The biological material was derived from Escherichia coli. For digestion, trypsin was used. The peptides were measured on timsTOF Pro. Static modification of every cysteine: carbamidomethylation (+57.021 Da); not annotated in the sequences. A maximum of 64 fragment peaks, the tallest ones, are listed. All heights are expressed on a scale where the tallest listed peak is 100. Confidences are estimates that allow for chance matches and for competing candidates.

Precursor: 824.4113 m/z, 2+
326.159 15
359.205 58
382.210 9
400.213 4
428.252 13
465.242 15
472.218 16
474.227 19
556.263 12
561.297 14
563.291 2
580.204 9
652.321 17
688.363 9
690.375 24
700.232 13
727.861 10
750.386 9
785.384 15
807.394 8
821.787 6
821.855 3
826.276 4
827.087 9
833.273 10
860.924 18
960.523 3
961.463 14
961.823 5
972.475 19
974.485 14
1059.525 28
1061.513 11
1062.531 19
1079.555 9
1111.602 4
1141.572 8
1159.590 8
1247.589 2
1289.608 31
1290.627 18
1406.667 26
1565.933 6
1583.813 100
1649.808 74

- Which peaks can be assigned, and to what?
  359.205 [y3+]; 474.227 [y4+]; 688.363 [y6+]; 972.475 [y8+]; 1059.525 [y9+]; 1406.667 [y12+]; 1061.513 [b9+]; 1289.608 [b11+]; 1141.572 [y10-NH3+]; 472.218 [b4-H2O+]

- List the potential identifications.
  - LQTM[+15.9949]VSHFTIDPSR | 99%

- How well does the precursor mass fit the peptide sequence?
  The m/z calculates to 824.4116, so the error is -0.4 ppm.